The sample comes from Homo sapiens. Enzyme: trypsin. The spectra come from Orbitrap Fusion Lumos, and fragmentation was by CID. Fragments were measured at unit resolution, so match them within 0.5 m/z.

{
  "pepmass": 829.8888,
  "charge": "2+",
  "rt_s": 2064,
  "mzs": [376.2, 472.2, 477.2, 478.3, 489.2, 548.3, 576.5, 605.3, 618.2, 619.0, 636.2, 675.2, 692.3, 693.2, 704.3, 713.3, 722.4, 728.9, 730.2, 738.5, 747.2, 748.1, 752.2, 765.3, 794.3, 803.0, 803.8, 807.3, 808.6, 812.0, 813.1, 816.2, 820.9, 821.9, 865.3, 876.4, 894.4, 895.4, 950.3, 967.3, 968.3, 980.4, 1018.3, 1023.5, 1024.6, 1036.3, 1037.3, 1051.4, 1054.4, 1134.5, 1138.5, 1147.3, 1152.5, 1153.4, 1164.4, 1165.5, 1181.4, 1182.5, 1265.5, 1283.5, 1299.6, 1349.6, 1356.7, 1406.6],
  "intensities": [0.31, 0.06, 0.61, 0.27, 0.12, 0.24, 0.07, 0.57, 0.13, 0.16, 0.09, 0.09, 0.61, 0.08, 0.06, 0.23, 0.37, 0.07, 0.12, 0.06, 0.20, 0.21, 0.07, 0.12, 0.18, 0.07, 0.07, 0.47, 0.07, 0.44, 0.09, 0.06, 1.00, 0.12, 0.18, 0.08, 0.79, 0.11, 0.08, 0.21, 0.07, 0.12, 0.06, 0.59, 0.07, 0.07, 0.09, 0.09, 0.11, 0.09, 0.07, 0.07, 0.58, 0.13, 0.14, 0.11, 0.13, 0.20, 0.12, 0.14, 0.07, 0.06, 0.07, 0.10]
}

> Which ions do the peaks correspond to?
376.2 → y1
477.2 → y2
478.3 → y2 13C
489.2 → b5-H2O
548.3 → y3
605.3 → y4
618.2 → b6-H2O
636.2 → b6
692.3 → y5
693.2 → y5 13C
713.3 → y12-H2O^2
722.4 → y12^2
747.2 → b7-H2O
765.3 → b7
807.3 → y6
820.9 → prec-H2O^2
876.4 → y7-H2O
894.4 → y7
895.4 → y7 13C
950.3 → b9-NH3
967.3 → b9
968.3 → b9 13C
1023.5 → y8
1024.6 → y8 13C
1036.3 → b10-H2O
1037.3 → b10-NH3
1054.4 → b10
1134.5 → y9-H2O
1152.5 → y9
1153.4 → y9 13C
1164.4 → b12-H2O
1165.5 → b12-H2O 13C
1182.5 → b12
1265.5 → b13-H2O
1283.5 → b13
1299.6 → y10
1356.7 → y11

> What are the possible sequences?
TNSGFEESDSGATK[TMT6plex]
Posterior probability: 99%
Lower-ranked matches: none found

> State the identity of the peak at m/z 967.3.
m/z 967.3 is assigned as b9, that is, the first 9 residues (TNSGFEESD), charge 1+.

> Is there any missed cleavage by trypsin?
None present.